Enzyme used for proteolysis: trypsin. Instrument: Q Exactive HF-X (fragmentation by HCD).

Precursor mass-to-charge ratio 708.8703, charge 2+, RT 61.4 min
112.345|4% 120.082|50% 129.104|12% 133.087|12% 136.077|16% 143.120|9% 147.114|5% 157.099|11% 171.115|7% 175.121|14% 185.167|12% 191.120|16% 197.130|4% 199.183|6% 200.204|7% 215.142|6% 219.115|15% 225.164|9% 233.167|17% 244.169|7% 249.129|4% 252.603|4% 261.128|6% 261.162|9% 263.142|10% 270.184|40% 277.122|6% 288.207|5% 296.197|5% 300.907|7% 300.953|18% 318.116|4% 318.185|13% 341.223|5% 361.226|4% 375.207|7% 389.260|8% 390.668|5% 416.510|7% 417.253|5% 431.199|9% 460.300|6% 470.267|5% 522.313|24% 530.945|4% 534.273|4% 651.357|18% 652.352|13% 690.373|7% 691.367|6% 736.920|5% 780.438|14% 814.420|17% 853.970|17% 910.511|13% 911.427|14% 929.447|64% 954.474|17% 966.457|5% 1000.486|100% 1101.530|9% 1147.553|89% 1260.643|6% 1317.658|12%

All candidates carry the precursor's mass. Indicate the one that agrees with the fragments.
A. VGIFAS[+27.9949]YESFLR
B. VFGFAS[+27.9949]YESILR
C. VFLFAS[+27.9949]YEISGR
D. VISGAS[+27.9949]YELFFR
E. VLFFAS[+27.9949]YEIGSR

Option A.

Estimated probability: 0.90
Fragment annotation: y1 = 175.121; y2 = 288.207; y4 = 522.313; y5 = 651.357; y6 = 814.420; y7 = 929.447; y8 = 1000.486; y9 = 1147.553; y10 = 1260.643; y11 = 1317.658; b2 = 157.099; b3 = 270.184; b4 = 417.253; a2 = 129.104; a4 = 389.260; int GI-CO = 143.120; int GI = 171.115; int FA-CO = 191.120; int FA = 219.115; int IF-CO = 233.167; int IF = 261.162; int GIF = 318.185; Imm-F = 120.082; Imm-Y = 136.077